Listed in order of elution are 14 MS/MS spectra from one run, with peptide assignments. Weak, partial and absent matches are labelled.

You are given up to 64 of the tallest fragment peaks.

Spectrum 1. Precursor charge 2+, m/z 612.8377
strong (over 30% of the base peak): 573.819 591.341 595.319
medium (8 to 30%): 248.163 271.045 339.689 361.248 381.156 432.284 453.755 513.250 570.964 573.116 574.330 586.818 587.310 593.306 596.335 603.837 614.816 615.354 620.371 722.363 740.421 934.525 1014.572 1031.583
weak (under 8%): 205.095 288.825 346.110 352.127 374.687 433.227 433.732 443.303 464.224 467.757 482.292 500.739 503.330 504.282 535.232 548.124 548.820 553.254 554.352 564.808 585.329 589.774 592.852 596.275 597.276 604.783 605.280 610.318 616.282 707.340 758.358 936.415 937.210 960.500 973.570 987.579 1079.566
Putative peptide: GHGEK(+43.01)VAAALTK - unlikely
Peak annotations:
y2 248.163
y3 361.248
b4 381.156
y4 432.284
y5 503.330
b5-NH3 535.232
precursor-H2O^2+ 603.837
b7 722.363
b10-NH3 960.500
y9 973.570

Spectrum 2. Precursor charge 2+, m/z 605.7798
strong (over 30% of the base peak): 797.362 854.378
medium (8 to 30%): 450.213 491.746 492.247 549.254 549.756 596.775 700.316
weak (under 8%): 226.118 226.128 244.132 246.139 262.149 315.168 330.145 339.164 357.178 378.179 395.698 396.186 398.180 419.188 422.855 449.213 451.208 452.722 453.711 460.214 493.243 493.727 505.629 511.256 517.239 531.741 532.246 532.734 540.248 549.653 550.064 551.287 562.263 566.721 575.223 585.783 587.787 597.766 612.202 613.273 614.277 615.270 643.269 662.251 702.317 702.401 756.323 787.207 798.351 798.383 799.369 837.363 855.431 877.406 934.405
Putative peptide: (+43.01)-ANKGPSYGMSR - likely; ANK(+43.01)GPSYGMSR - unlikely
Peak annotations, taking the likeliest candidate:
y2 262.149
y8-NH3^2+ 419.188
y4 450.213
y9^2+ 491.746
b5-H2O 493.243
b5 511.256
y10-NH3^2+ 540.248
precursor-H2O^2+ 596.775
y5 613.273
y6 700.316
y7 797.362
y8-NH3 837.363
y8 854.378

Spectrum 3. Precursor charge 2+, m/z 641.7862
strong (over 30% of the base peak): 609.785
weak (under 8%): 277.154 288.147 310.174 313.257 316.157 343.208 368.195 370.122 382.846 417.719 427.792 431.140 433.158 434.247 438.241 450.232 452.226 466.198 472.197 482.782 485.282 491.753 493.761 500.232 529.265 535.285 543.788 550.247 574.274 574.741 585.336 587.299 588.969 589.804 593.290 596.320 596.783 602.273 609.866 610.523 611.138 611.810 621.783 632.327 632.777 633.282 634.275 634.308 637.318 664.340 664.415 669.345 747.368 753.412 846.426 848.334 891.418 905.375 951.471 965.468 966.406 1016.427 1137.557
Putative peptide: C(+39.99)ASFRENM(+15.99)LR - unlikely
Peak annotations:
y6^2+ 417.719
b4-H2O 431.140
y4-CH4SO 485.282
precursor-CH4SO^2+ 609.785
precursor-H2O^2+ 632.777
precursor-NH3^2+ 633.282
b7 848.334

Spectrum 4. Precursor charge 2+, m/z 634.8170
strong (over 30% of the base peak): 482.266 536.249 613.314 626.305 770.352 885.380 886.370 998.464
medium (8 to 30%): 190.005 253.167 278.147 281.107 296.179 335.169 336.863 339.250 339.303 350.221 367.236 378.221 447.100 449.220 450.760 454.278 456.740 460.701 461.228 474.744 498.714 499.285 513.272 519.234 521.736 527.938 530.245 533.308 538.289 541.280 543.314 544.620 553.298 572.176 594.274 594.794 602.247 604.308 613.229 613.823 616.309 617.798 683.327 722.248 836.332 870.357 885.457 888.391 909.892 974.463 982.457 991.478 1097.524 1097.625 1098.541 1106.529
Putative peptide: (+43.01)-KVLDSFSNGMK - probable
Peak annotations:
b2-H2O 253.167
y3 335.169
b3-NH3 367.236
y4 449.220
b4-NH3 482.266
b4 499.285
y5 536.249
precursor-NH3^2+ 626.305
y6 683.327
y7 770.352
y8 885.380
b9-NH3 974.463
b9 991.478
y9 998.464
y10 1097.524

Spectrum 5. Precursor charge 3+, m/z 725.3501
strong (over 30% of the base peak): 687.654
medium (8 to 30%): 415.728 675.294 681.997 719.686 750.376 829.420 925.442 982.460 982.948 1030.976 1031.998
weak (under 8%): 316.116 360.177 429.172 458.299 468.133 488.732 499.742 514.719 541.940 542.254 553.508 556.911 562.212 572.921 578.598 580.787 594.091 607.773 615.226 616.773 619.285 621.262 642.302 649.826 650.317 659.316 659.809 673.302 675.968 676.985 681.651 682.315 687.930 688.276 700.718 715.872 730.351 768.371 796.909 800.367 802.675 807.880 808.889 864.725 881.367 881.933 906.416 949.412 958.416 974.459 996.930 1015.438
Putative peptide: LPDSFDAREQWPNC(+57.02)PTIK - likely
Peak annotations:
y4 458.299
y8-NH3^2+ 499.742
b5-H2O 542.254
PDSFD internal 562.212
b11^2+ 673.302
b6 675.294
y17^3+ 687.654
precursor-NH3^3+ 719.686
y12^2+ 750.376
y13^2+ 807.880
y7 829.420
b16-NH3^2+ 949.412
y16^2+ 982.460
y17^2+ 1030.976

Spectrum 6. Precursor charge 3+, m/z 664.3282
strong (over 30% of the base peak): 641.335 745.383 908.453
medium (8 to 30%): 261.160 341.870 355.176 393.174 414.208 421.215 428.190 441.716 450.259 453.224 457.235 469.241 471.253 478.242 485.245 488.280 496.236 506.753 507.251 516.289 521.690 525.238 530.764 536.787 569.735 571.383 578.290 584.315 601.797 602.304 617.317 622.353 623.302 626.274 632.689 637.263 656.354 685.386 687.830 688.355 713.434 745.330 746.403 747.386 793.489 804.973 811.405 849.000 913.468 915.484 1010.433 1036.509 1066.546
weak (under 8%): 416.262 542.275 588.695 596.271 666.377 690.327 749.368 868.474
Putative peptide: (+43.01)-AAWGKVGGNAGAYGAEALER - unlikely; AAWGK(+43.01)VGGNAGAYGAEALER - unlikely
Peak annotations, taking the likeliest candidate:
b10-H2O^2+ 469.241
y4-NH3 471.253
b10^2+ 478.242
y4 488.280
b11^2+ 506.753
b11^2+ 13C 507.251
b12^2+ 542.275
y5 617.317
b6 656.354
b15^2+ 687.830
y6 688.355
y7 745.383
y8 908.453
y10 1036.509

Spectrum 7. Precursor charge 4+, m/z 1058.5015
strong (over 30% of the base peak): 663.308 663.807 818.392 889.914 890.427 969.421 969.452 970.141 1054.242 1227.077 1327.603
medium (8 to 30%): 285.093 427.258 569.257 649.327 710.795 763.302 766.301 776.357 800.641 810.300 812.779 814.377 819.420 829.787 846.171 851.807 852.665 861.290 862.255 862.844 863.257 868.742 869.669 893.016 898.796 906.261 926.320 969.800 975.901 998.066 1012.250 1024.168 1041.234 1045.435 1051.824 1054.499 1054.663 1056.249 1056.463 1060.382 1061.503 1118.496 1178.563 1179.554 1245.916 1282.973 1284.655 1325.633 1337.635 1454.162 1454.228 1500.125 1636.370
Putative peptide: unassigned

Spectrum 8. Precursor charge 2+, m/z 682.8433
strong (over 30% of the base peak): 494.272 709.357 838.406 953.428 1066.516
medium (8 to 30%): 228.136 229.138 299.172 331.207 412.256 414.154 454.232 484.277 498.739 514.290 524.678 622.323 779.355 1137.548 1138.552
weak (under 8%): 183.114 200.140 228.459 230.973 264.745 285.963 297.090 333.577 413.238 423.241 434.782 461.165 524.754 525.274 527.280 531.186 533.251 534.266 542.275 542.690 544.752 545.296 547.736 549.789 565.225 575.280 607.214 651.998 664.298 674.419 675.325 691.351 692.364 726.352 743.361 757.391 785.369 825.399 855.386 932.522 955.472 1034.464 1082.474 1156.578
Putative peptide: (+43.01)-ALALDESQYGVR - probable
Peak annotations:
a2 200.140
b2 228.136
b3 299.172
y3 331.207
b4 412.256
LALD internal 413.238
y4 494.272
y9-H2O^2+ 524.754
b5 527.280
y5 622.323
y6-H2O 691.351
y6 709.357
b7 743.361
y7 838.406
y8 953.428
b9 1034.464
y9 1066.516
y10 1137.548
y10 13C 1138.552

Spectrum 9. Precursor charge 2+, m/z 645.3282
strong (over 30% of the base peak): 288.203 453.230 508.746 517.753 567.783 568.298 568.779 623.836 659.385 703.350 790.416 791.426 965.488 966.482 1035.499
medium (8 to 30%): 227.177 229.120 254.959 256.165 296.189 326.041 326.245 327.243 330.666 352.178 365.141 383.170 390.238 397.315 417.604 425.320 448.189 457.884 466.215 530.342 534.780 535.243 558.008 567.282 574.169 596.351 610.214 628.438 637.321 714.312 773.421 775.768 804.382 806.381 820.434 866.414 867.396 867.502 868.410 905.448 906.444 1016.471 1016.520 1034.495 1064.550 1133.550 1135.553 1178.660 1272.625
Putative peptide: (+43.01)-LVEDMENKIR - likely
Peak annotations:
b2 256.165
y2 288.203
y7^2+ 453.230
y8-H2O^2+ 508.746
y8^2+ 517.753
y4 530.342
y9^2+ 567.282
y5 659.385
y6 790.416
y7 905.448
y8-H2O 1016.471
y8 1034.495
y9 1133.550

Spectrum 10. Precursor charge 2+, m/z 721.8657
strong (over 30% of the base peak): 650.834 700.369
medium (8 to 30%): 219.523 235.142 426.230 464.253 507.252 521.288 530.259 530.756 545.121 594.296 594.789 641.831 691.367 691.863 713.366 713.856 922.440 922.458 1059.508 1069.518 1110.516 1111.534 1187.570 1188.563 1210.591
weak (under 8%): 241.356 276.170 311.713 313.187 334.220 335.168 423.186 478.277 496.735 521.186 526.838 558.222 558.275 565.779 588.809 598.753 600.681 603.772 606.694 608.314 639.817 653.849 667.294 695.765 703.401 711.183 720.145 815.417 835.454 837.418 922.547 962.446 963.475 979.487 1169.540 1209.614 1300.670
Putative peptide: (+43.01)-VLGAHSLEEMVSK - probable
Peak annotations:
b3 313.187
y4 464.253
b5 521.288
y9^2+ 530.259
y10^2+ 565.779
y11^2+ 594.296
b6 608.314
b12-H2O^2+ 639.817
y12-H2O^2+ 641.831
y12^2+ 650.834
b7-H2O 703.401
precursor-NH3^2+ 713.366
y8 922.458
b9 979.487
y9 1059.508
b10 1110.516
y11-H2O 1169.540
y11 1187.570
b11 1209.614
y12 1300.670

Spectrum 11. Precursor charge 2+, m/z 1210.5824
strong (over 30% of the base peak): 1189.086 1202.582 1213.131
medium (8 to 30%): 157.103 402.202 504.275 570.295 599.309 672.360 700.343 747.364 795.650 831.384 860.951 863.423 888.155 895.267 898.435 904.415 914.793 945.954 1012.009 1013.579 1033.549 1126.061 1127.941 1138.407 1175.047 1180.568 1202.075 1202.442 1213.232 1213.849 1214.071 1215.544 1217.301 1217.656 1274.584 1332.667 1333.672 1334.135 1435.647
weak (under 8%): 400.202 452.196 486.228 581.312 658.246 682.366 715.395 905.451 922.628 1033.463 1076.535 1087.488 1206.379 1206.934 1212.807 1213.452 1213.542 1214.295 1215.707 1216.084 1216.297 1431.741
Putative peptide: (+43.01)-QVQSLTC(+57.02)EVDALKGTNESLER - possible
Peak annotations:
b4 486.228
y4 504.275
b5-H2O 581.312
b5 599.309
y6 747.364
y7-NH3 831.384
precursor-NH3^2+ 1202.075
precursor-NH3^2+ 13C 1202.582
y11 1217.656
b11 1274.584
y12 1332.667
y12 13C 1333.672
y13 1431.741

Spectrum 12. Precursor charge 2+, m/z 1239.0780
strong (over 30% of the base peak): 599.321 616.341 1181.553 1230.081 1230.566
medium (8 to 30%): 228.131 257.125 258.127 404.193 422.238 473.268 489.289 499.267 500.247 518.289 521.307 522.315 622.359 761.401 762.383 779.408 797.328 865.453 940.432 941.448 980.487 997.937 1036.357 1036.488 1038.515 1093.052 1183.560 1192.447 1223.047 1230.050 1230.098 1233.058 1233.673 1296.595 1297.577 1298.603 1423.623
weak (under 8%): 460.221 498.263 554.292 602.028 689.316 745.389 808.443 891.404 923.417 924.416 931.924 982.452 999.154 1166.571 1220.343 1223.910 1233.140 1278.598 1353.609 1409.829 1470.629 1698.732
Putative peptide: QQFLVYC(+57.02)EIDGSGN(+0.98)GWTVFQK - confident
Peak annotations:
b2 257.125
b3 404.193
y3 422.238
b4-H2O 499.267
b4-NH3 500.247
y4 521.307
b5-NH3 599.321
b5 616.341
y5 622.359
b6-H2O 761.401
b6-NH3 762.383
b6 779.408
y6 808.443
y7 865.453
y8 980.487
b9 1181.553
precursor-H2O^2+ 1230.081
precursor-NH3^2+ 1230.566
b10-H2O 1278.598
b10 1296.595
b11 1353.609
b12-NH3 1423.623
y15 1698.732

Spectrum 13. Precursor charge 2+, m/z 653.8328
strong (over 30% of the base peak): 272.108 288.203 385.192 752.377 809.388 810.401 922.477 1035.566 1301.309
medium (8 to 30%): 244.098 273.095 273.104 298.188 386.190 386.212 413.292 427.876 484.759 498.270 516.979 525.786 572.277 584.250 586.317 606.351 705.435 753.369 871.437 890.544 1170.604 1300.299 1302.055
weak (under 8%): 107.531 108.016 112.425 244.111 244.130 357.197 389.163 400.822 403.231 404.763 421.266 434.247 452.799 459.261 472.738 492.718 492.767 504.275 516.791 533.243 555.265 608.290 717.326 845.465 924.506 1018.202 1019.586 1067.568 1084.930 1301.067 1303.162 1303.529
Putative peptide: (+43.01)-PMILGYWDIR - probable
Peak annotations:
a2 244.111
b2 272.108
y2 288.203
a3 357.197
b3 385.192
y3 403.231
b4 498.270
y4-NH3 572.277
y5 752.377
y6 809.388
y7 922.477
y8 1035.566

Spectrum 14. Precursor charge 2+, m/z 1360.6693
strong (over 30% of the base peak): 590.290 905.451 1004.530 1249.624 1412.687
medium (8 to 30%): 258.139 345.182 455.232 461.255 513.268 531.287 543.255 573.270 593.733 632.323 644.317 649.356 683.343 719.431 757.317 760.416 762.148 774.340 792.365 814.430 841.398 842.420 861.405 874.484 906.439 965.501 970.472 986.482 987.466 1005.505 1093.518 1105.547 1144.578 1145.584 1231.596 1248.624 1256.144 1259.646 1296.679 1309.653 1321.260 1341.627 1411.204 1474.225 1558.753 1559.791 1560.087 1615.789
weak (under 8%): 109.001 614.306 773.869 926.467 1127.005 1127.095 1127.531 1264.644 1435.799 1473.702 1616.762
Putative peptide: (+43.01)-STLSVTC(+57.02)LVTGFYPDYIAVEWQK - probable
Peak annotations:
b3 345.182
y3 461.255
b5-H2O 513.268
b5 531.287
VEWQ internal 543.255
y4-NH3 573.270
y4 590.290
b6-H2O 614.306
b6 632.323
y6 760.416
b7-H2O 774.340
b7 792.365
b8 905.451
b9-H2O 986.482
b9 1004.530
b10 1105.547
b11-H2O 1144.578
b11-H2O 13C 1145.584
y10-NH3 1231.596
y10 1248.624
b12 1309.653
y12 1558.753
y13 1615.789

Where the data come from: Material from Ovis aries was analysed. The protease here was trypsin. The measurements were made on timsTOF Pro.